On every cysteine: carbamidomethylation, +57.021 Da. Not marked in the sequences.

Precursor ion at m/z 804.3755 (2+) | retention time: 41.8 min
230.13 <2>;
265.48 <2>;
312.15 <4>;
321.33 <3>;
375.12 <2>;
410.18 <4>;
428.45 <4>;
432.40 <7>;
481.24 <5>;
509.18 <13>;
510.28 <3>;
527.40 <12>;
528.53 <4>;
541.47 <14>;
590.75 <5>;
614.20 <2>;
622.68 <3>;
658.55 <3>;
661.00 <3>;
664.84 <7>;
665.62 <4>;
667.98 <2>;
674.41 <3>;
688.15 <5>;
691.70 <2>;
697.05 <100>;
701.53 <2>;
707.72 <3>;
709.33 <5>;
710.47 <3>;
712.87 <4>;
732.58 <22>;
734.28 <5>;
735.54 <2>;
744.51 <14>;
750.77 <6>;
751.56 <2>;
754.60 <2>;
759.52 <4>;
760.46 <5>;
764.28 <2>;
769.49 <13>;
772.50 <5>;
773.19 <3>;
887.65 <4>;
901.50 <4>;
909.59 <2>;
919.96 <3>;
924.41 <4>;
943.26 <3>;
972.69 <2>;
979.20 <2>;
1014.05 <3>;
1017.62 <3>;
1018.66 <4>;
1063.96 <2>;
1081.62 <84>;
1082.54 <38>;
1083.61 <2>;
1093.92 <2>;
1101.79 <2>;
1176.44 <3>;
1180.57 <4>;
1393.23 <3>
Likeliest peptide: GSAPDVPM[Oxidation]QNYGSLR
Estimated probability: 0.60
Could also be: GSAPDVP[Oxidation]MQNYGSLR 0.15
Precursor neutral mass: 1606.736 Da
Peak labels for the leading candidate: 410.18 [b5-H2O] | 428.45 [b5] | 432.40 [y4] | 509.18 [b6-H2O] | 510.28 [b6-H2O isotope] | 527.40 [b6] | 528.53 [b6 isotope] | 541.47 [y9^2+] | 697.05 [y12^2+] | 709.33 [y6] | 732.58 [y13^2+] | 1081.62 [y9] | 1082.54 [y9 isotope] | 1176.44 [b11] | 1180.57 [y10]

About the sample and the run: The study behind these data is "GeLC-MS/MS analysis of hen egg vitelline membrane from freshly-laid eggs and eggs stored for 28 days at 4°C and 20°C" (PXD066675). The specimen is from Gallus gallus. Experimental condition: strain: Lohmann Tradition laying hens; material: egg vitelline membrane; time: 28 days storage; treatment: storage at 20 °C. Proteolysis was carried out with trypsin. Note that the instrument was LTQ Orbitrap Velos. Fragments were measured at unit resolution, so match them within 0.5 m/z.